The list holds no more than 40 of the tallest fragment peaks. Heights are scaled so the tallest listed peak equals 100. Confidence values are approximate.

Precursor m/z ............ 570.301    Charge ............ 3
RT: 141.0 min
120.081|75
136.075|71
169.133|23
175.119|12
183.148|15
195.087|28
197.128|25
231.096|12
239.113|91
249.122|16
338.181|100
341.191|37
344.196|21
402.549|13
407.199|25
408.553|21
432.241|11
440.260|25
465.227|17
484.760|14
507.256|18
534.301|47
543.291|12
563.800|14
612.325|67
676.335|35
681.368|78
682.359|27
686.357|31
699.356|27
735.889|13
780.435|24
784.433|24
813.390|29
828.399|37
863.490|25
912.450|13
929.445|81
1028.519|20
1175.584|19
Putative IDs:
  THVPVFVTEQMVGHK	99%
Modifications: none; Share of listed intensity explained: 68%; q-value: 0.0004; Precursor neutral mass: 1707.881 Da
Annotated peaks:
120.081|75 imm F
136.075|71 ?
169.133|23 int. VP-CO
175.119|12 ?
183.148|15 ?
195.087|28 int. GH
197.128|25 int. VP
231.096|12 int. TE
239.113|91 b2+
249.122|16 ?
338.181|100 b3+
341.191|37 y3+
344.196|21 int. PVF
402.549|13 ?
407.199|25 ?
408.553|21 ?
432.241|11 b8-H2O++
440.260|25 y4+
465.227|17 y8++
484.760|14 ?
507.256|18 ?
534.301|47 b5+
543.291|12 ?
563.800|14 ?
612.325|67 ?
676.335|35 b12-NH3++
681.368|78 b6+
682.359|27 ?
686.357|31 y12++
699.356|27 y6+
735.889|13 y13++
780.435|24 b7+
784.433|24 ?
813.390|29 ?
828.399|37 y7+
863.490|25 ?
912.450|13 ?
929.445|81 y8+
1028.519|20 y9+
1175.584|19 y10+

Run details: Sample conditions: organism: Synechococcus; treatment: cyanophage infection. Digestion was done with trypsin. The instrument in this experiment was Q Exactive; ions were fragmented by HCD.